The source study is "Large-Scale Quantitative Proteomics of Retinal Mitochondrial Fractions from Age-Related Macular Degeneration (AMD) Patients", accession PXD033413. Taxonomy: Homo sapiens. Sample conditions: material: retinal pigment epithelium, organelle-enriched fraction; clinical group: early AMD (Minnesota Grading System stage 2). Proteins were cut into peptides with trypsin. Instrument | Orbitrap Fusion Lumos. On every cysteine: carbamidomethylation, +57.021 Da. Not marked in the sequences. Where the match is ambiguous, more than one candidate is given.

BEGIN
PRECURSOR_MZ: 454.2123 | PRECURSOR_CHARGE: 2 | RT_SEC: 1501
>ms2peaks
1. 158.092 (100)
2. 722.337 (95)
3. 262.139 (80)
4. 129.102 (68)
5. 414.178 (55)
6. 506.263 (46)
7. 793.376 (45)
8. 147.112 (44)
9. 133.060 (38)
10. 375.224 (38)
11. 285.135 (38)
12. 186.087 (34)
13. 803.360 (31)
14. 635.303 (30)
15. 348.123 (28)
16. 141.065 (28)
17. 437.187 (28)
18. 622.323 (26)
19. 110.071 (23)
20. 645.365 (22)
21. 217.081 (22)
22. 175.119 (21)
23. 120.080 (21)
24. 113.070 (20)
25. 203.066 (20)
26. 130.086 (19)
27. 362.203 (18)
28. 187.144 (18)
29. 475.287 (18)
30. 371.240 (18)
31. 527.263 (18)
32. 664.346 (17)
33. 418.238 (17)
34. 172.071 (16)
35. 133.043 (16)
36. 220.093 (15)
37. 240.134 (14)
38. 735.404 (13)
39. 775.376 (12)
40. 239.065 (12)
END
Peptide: NASEMIDK
Chance of being right: 99%
PTMs: none
Elemental formula: C36H62N10O15S
Calculated mass: 906.4117 Da
Precursor mass error: -1.8 ppm
Intensity explained: 52%
Bonds covered: 7 of 7
From protein: ATP synthase F(1) complex subunit gamma, mitochondrial (ATP5F1C, P36542)
Location: 263-270
Species: Homo sapiens
Identified fragments:
158.09: a2
722.34: y6
262.14: y2
129.10: y1-18
506.26: y4
793.38: y7
147.11: y1
375.22: y3
186.09: b2
635.30: y5
348.12: internal SEM
217.08: internal SE
130.09: y1-17